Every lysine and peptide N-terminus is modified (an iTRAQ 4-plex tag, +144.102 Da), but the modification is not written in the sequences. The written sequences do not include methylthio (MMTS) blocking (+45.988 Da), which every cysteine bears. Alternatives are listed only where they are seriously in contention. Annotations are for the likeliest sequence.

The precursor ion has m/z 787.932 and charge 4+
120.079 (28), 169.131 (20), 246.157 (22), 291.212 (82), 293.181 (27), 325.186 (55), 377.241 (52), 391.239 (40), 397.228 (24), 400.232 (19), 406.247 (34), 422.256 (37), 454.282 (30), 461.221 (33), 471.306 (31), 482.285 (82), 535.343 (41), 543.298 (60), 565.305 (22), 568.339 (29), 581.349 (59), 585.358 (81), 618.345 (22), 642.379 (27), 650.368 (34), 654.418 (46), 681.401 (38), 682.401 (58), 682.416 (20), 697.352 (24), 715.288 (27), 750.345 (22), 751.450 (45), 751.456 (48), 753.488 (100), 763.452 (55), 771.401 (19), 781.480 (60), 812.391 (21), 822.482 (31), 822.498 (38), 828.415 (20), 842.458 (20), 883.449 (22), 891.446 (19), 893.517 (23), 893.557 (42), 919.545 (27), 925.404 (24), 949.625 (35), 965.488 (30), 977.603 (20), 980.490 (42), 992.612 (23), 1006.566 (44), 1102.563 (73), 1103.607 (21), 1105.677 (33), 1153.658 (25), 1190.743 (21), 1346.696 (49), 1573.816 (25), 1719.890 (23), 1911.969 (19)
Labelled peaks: y1 +K (291.21), y2 +M (422.26), y3 +L (535.34), y4 +D (650.37), y5 +I (763.45), y7 +GV (919.55), y8 +S (1006.57), y9 +F (1153.66), b4 (585.36), b4++ (293.18), b5 +P (682.42), b6 +V (781.48), b6++ (391.24), b8 +PV (977.60), b9 +Q (1105.68), b3-NH3 (454.28), b4-NH3 (568.34), a5 (654.42), a6 (753.49), int(PVQ) (325.19), immonium F (120.08)
Sequence: LRGNPVPVQLPIGEEDHFSGVIDLMK
Confidence in the match: 0.99
Formula: C136[13C]6H230N36[15N]2O40S; Calculated mass: 3147.6994 Da; Bonds covered: 13 of 25; Protein match: Elongation factor G (fusA, B5ELX6); Location: 162-187; Taxon: Acidithiobacillus ferrooxidans; Precursor neutral mass: 3147.699 Da

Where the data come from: The biological source of the sample is Acidithiobacillus ferrooxidans ATCC 53993. Sample details: strain: ATCC 53993; material: cells; itraq mix: control (114), adapted to 100 mM CdSO4 (115), 60 min shock in 75 mM CdSO4 (116). Proteins were proteolysed with trypsin. Data were collected on TripleTOF 5600.